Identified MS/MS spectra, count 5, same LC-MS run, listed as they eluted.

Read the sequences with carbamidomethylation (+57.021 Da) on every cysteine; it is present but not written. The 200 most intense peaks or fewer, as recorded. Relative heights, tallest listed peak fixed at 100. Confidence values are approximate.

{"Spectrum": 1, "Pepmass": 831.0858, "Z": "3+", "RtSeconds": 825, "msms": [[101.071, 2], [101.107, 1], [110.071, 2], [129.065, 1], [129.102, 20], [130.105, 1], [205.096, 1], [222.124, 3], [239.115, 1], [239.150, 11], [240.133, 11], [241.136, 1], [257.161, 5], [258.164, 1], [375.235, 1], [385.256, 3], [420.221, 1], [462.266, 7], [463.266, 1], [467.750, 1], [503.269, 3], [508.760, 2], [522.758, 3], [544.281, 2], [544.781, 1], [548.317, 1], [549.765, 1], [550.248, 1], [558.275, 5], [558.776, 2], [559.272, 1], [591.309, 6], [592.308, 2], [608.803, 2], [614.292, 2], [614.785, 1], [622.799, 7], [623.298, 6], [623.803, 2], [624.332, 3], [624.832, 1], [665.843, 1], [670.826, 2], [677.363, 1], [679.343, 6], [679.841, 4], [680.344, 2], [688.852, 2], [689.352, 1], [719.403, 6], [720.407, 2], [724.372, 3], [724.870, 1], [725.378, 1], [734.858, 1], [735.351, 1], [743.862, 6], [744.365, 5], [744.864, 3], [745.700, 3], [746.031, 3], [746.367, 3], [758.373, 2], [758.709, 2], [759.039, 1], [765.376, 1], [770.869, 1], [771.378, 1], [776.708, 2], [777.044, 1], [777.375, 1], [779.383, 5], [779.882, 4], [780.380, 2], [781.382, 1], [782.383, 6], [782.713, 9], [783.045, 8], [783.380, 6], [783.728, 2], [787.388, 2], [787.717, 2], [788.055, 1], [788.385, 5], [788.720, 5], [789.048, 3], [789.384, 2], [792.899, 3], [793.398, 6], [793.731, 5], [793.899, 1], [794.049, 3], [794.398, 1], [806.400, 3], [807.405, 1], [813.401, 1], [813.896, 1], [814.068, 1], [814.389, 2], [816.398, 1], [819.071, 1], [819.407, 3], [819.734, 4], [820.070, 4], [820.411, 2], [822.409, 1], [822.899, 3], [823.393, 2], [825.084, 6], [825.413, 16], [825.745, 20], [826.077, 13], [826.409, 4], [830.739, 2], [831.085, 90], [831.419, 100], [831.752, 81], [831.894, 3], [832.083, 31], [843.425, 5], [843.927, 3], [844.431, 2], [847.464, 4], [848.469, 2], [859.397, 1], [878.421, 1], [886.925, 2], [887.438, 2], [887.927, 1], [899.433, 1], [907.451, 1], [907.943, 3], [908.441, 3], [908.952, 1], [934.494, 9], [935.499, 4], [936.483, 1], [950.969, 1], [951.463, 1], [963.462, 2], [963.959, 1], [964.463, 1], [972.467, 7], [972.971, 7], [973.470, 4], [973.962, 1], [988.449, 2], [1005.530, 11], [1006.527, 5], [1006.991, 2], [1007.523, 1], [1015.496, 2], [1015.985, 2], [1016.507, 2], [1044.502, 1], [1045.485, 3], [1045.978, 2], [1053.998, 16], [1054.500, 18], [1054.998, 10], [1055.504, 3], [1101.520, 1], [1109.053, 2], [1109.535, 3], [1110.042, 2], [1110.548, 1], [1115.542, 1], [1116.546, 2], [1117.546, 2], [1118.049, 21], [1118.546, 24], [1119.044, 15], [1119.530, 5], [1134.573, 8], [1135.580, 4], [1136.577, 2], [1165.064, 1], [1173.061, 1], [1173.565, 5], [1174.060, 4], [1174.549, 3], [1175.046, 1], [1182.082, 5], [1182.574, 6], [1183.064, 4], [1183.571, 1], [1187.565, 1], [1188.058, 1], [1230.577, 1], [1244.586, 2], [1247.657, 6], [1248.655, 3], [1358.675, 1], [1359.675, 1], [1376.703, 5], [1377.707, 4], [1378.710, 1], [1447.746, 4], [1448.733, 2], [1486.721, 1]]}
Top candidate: KQKCEETHAELEASQKESRSL picked at isotope +3, 0.90
Theoretical neutral mass: 2487.2024 Da | Protein match: Myosin-1 (MYH1, P12882) | Species: Homo sapiens
Fragment assignments: 101.071 (imm(Q)), 101.107 (a(1)), 110.071 (imm(H)), 239.150 (b(2)-H2O), 240.133 (b(2)-NH3), 241.136 (b(2)-NH3 iso1), 257.161 (b(2)), 258.164 (b(2) iso1), 375.235 (y(3)), 385.256 (b(3)), 462.266 (y(4)), 463.266 (y(4) iso1), 467.750 (y(8)^2), 503.269 (y(9)^2), 591.309 (y(5)), 592.308 (y(5) iso1), 624.332 (y(11)^2), 624.832 (y(11)^2 iso1), 688.852 (y(12)^2), 689.352 (y(12)^2 iso1), 719.403 (y(6)), 720.407 (y(6) iso1), 724.372 (y(13)^2), 724.870 (y(13)^2 iso1), 725.378 (y(13)^2 iso2), 792.899 (y(14)^2), 793.398 (y(14)^2 iso1), 793.899 (y(14)^2 iso2), 794.398 (y(14)^2 iso3), 843.425 (y(15)^2), 843.927 (y(15)^2 iso1), 844.431 (y(15)^2 iso2), 847.464 (y(7)), 848.469 (y(7) iso1), 899.433 (y(16)-NH3^2), 907.943 (y(16)^2), 908.441 (y(16)^2 iso1), 934.494 (y(8)), 935.499 (y(8) iso1), 963.462 (y(17)-H2O^2), 963.959 (y(17)-H2O^2 iso1), 964.463 (y(17)-H2O^2 iso2), 972.467 (y(17)^2), 972.971 (y(17)^2 iso1), 973.470 (y(17)^2 iso2), 1005.530 (y(9)), 1006.527 (y(9) iso1), 1007.523 (y(9) iso2), 1134.573 (y(10)), 1135.580 (y(10) iso1), 1136.577 (y(10) iso2), 1247.657 (y(11)), 1248.655 (y(11) iso1), 1376.703 (y(12)), 1377.707 (y(12) iso1), 1378.710 (y(12) iso2), 1447.746 (y(13))

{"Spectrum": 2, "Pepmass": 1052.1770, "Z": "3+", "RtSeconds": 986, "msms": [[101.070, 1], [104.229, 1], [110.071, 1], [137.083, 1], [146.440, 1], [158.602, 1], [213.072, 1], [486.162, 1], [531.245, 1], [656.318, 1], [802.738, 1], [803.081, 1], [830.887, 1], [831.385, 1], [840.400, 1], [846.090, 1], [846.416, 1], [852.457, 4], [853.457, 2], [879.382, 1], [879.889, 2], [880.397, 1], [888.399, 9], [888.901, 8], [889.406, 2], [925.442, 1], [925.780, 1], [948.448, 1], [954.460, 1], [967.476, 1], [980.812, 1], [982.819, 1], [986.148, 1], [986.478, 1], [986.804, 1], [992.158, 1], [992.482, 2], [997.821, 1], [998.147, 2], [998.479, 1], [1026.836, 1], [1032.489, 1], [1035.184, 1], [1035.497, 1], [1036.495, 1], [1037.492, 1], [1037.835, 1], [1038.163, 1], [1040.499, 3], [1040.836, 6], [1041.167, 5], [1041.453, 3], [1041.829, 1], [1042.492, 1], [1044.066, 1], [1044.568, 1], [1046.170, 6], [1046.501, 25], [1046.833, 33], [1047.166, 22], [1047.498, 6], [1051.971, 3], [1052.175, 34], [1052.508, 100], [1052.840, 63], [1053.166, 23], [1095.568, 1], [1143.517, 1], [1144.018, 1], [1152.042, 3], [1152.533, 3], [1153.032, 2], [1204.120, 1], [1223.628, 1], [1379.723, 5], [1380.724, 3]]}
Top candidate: QSSSTEERRLHYGEN[Deamidated]GVQKDVSQRSIY, 0.90
Theoretical neutral mass: 3153.5075 Da | Protein match: Semenogelin-1 (SEMG1, P04279) | Species: Homo sapiens
Fragment assignments: 101.070 (a(1)), 110.071 (imm(H)), 531.245 (b(9)^2), 656.318 (b(11)^2), 830.887 (b(14)^2), 831.385 (b(14)^2 iso1), 852.457 (y(7)), 853.457 (y(7) iso1), 879.382 (b(15)-H2O^2), 879.889 (b(15)-NH3^2), 880.397 (b(15)-NH3^2 iso1), 888.399 (b(15)^2), 888.901 (b(15)^2 iso1), 889.406 (b(15)^2 iso2), 967.476 (y(8)), 1046.170 (precursor-H2O^3), 1046.501 (precursor-NH3^3), 1046.833 (precursor-NH3^3 iso1), 1047.166 (precursor-NH3^3 iso2), 1047.498 (precursor-NH3^3 iso3), 1052.175 (precursor^3), 1052.508 (precursor^3 iso1), 1052.840 (precursor^3 iso2), 1053.166 (precursor^3 iso3), 1095.568 (y(9)), 1143.517 (b(20)-NH3^2), 1144.018 (b(20)-NH3^2 iso1), 1152.042 (b(20)^2), 1223.628 (y(10)), 1379.723 (y(12)), 1380.724 (y(12) iso1)

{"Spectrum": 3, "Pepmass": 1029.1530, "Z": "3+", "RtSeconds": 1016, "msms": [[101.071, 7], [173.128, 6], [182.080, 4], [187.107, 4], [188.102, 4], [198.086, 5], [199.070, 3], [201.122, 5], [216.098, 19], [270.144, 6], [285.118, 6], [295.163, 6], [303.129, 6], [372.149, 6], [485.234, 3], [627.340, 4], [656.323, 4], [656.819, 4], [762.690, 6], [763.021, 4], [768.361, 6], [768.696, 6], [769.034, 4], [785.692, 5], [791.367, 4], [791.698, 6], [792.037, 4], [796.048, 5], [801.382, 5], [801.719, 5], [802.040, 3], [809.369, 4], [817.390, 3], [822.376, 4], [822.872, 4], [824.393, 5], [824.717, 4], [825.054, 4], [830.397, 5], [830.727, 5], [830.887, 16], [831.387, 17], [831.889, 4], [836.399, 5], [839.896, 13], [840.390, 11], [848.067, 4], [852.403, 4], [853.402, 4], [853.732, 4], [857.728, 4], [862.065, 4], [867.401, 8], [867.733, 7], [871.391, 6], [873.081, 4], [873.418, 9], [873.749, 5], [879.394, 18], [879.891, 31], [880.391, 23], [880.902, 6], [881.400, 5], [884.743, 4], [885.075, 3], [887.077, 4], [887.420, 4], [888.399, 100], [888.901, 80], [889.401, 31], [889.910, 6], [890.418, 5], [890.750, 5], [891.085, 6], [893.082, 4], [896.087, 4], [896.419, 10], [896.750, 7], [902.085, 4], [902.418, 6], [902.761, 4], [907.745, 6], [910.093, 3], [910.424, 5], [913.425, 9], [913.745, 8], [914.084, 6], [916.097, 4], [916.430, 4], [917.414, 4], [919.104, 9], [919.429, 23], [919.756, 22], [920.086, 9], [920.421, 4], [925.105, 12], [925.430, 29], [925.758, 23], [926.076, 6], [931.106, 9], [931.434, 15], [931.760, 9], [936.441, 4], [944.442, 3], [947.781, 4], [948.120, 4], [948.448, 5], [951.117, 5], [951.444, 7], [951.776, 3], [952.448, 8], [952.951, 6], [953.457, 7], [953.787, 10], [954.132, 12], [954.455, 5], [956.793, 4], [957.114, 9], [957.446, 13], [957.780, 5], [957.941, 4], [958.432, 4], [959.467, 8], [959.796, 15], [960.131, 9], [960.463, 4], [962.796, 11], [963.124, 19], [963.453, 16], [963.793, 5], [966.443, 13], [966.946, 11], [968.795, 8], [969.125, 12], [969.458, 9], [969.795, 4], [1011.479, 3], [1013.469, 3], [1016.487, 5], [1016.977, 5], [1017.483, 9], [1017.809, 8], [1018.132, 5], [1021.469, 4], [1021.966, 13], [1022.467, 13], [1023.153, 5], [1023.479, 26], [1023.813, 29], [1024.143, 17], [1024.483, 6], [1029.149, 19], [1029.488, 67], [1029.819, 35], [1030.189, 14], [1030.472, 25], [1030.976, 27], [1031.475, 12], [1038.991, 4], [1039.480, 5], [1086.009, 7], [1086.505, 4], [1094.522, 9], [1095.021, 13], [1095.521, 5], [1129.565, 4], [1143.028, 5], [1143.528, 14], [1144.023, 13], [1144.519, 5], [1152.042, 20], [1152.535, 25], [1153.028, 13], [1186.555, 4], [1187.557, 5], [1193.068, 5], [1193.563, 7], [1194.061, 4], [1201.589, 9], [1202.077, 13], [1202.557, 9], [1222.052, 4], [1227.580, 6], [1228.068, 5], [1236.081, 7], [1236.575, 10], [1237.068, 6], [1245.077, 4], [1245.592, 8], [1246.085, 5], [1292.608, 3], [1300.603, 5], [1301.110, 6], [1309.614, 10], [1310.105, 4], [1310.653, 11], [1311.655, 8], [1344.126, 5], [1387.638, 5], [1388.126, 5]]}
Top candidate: QSSSTEERRLHYGEN[Deamidated]GVQKDVSQSSIY, 0.90
Theoretical neutral mass: 3084.4384 Da | Protein match: Semenogelin-1 (SEMG1, P04279) | Species: Homo sapiens
Fragment assignments: 101.071 (a(1)), 173.128 (int(SI-CO)), 182.080 (y(1)), 187.107 (int(VS)), 188.102 (a(2)), 198.086 (b(2)-H2O), 199.070 (b(2)-NH3), 201.122 (int(SI)), 216.098 (b(2)), 285.118 (b(3)-H2O), 295.163 (y(2)), 303.129 (b(3)), 372.149 (b(4)-H2O), 656.323 (b(11)^2), 822.376 (b(14)-NH3^2), 822.872 (b(14)-NH3^2 iso1), 830.887 (b(14)^2), 831.387 (b(14)^2 iso1), 831.889 (b(14)^2 iso2), 879.394 (b(15)-H2O^2), 879.891 (b(15)-NH3^2), 880.391 (b(15)-NH3^2 iso1), 888.399 (b(15)^2), 888.901 (b(15)^2 iso1), 889.401 (b(15)^2 iso2), 889.910 (b(15)^2 iso3), 966.443 (b(17)^2), 966.946 (b(17)^2 iso1), 1021.469 (b(18)-H2O^2), 1021.966 (b(18)-NH3^2), 1022.467 (b(18)-NH3^2 iso1), 1023.153 (precursor-H2O^3), 1023.479 (precursor-NH3^3), 1023.813 (precursor-NH3^3 iso1), 1024.143 (precursor-NH3^3 iso2), 1024.483 (precursor-NH3^3 iso3), 1029.149 (precursor^3), 1029.488 (precursor^3 iso1), 1029.819 (precursor^3 iso2), 1086.009 (b(19)-NH3^2), 1086.505 (b(19)-NH3^2 iso1), 1094.522 (b(19)^2), 1095.021 (b(19)^2 iso1), 1095.521 (b(19)^2 iso2), 1143.028 (b(20)-H2O^2), 1143.528 (b(20)-NH3^2), 1144.023 (b(20)-NH3^2 iso1), 1144.519 (b(20)-NH3^2 iso2), 1152.042 (b(20)^2), 1152.535 (b(20)^2 iso1), 1153.028 (b(20)^2 iso2), 1236.081 (b(22)-H2O^2), 1236.575 (b(22)-H2O^2 iso1), 1237.068 (b(22)-H2O^2 iso2), 1245.077 (b(22)^2), 1300.603 (b(23)-NH3^2), 1301.110 (b(23)-NH3^2 iso1), 1310.653 (y(12)), 1311.655 (y(12) iso1), 1344.126 (b(24)-NH3^2), 1387.638 (b(25)-NH3^2)

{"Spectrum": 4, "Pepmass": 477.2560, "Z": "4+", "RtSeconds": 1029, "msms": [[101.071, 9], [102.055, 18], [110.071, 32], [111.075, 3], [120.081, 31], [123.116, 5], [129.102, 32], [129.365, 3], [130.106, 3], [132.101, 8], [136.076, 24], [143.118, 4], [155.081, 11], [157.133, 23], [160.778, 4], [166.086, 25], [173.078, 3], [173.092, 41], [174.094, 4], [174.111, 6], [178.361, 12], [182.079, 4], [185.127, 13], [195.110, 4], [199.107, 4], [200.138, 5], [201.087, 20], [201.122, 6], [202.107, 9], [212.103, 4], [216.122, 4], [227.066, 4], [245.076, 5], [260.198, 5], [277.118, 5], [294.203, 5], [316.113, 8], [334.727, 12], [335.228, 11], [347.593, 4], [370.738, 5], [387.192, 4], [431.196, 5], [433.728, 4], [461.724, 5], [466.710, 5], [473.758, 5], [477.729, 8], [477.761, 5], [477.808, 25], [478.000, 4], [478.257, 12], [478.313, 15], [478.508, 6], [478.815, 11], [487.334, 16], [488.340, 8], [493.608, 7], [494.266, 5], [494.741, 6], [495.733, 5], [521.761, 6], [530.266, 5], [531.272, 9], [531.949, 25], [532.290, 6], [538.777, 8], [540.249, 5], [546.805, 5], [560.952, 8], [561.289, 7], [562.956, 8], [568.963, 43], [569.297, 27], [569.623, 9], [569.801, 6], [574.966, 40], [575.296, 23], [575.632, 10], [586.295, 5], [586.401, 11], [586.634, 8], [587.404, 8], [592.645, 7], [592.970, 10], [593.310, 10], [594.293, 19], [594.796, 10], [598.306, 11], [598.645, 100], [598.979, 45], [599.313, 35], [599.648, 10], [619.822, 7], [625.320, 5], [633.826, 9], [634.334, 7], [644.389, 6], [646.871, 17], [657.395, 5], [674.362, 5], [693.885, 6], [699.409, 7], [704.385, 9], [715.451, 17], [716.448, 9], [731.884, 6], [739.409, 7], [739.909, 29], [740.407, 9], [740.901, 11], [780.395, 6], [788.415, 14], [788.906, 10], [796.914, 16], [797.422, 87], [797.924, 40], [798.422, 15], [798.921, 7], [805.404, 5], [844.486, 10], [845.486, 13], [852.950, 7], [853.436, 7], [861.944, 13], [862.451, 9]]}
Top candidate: IAEDADRKYEEVARKL, 0.99
Theoretical neutral mass: 1904.9956 Da | Protein match: Tropomyosin alpha-1 chain (TPM1, P09493) | Species: Homo sapiens | Cleavage: one end was not made by the enzyme
Fragment assignments: 102.055 (imm(E)), 132.101 (y(1)), 136.076 (imm(Y)), 157.133 (a(2)), 185.127 (b(2)), 200.138 (y(3)-NH3^2), 260.198 (y(2)), 487.334 (y(4)), 488.340 (y(4) iso1), 586.401 (y(5)), 587.404 (y(5) iso1), 598.306 (y(15)^3), 715.451 (y(6)), 716.448 (y(6) iso1), 739.409 (y(12)^2), 788.415 (y(13)-NH3^2), 796.914 (y(13)^2), 844.486 (y(7))

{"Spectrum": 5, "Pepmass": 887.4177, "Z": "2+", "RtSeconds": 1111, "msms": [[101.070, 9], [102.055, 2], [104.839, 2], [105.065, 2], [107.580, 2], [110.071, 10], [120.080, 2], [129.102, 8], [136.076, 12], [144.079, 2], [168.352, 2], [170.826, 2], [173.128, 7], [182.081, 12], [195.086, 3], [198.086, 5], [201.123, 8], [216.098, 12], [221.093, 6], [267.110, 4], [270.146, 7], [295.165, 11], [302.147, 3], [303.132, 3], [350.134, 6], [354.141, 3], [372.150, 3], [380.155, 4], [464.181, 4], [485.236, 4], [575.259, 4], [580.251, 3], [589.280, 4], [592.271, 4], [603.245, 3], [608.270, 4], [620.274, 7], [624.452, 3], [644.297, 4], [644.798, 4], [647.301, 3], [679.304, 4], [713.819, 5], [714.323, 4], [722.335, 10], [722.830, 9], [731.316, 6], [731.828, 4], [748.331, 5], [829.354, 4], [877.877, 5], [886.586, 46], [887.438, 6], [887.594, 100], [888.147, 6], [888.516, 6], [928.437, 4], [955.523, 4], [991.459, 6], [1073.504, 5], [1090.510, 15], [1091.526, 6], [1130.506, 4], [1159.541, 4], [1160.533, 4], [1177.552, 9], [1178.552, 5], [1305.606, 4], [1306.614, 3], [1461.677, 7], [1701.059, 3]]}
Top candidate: YGENGVQKDVSQSSIY, 0.99
Theoretical neutral mass: 1772.8217 Da | Protein match: Semenogelin-1 (SEMG1, P04279) | Species: Homo sapiens | Cleavage: one end was not made by the enzyme
Fragment assignments: 101.070 (imm(Q)), 102.055 (imm(E)), 136.076 (imm(Y)), 173.128 (int(SI-CO)), 182.081 (y(1)), 198.086 (int(SQ-H2O)), 201.123 (int(SI)), 216.098 (int(SQ)), 221.093 (b(2)), 295.165 (y(2)), 303.132 (int(SQS)), 350.134 (b(3)), 464.181 (b(4)), 580.251 (y(5)-NH3), 589.280 (b(11)^2), 592.271 (a(6)), 603.245 (b(6)-NH3), 620.274 (b(6)), 644.297 (b(12)-H2O^2), 644.798 (b(12)-H2O^2 iso1), 731.316 (b(7)-NH3), 731.828 (b(14)-NH3^2), 748.331 (b(7)), 991.459 (b(9)), 1073.504 (b(10)-NH3), 1090.510 (b(10)), 1159.541 (b(11)-H2O), 1160.533 (b(11)-NH3), 1177.552 (b(11)), 1178.552 (b(11) iso1), 1305.606 (b(12)), 1306.614 (b(12) iso1), 1461.677 (b(14)-H2O)

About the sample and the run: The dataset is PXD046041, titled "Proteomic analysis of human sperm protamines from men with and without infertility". This one is from Homo sapiens. Hypotonic sperm lysis, reduction/alkylation, HCl acid extraction and TCA precipitation of protamines; SDS-PAGE protamine 1/2 bands digested with trypsin, chymotrypsin or elastase; nanoLC C18 30 min gradient, Orbitrap Fusion Lumos data-dependent MS/MS. Digested with chymotrypsin. The experiment used Orbitrap Fusion Lumos as its mass spectrometer.